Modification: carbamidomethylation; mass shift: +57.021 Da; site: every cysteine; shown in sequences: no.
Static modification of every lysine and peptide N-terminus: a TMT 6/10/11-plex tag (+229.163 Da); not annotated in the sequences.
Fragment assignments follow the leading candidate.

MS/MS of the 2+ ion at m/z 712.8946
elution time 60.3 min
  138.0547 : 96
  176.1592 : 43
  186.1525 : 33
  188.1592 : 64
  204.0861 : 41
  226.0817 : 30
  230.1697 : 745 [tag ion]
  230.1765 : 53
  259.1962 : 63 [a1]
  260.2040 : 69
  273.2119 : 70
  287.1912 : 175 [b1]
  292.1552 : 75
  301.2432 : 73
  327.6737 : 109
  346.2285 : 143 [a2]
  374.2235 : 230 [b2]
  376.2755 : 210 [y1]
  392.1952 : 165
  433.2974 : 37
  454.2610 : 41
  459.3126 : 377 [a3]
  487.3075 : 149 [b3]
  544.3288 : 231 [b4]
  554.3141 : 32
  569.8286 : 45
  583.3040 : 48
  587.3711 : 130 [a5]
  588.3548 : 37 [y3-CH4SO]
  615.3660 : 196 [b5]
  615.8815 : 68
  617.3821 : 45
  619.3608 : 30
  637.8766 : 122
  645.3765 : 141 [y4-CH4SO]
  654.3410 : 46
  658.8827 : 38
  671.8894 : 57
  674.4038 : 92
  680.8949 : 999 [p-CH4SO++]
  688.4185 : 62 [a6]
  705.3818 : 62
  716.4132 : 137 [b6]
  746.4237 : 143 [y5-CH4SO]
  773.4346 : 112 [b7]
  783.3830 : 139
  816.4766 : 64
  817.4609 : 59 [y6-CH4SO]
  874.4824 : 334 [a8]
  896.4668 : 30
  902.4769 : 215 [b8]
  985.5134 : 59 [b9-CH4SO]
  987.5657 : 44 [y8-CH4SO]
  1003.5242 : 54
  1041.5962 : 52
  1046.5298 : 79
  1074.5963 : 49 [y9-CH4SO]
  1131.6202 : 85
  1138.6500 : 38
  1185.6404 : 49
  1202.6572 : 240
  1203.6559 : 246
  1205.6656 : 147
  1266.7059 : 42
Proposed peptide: GSLGATGEM[Oxidation]K
Posterior probability: 99%
Formula: C54[13C]8H107N13[15N]2O20S; Calculated monoisotopic mass: 1423.7747 Da; Precursor error: -0.0 ppm; Cleavages seen: 9 of 9; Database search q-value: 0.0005; Neutral mass: 1423.775 Da; Residues the ladder does not order: none

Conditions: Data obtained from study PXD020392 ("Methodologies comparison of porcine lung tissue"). The sample comes from Sus scrofa domesticus. Lung proteins extracted by boiling in SDS/NP-40 lysis buffer, BCA and in-gel quantitation, TMT 11-plex labelling, peptide fractionation, Orbitrap LC-MS with MS2, SPS-MS3 or RTS-MS3 acquisition. Sample details: material: lung tissue; tmt mix: control and hydrogen sulfide inhalation lung samples; fraction: fraction 4. The protease here was trypsin. Acquisition details: instrument Orbitrap Fusion Lumos, fragmentation HCD.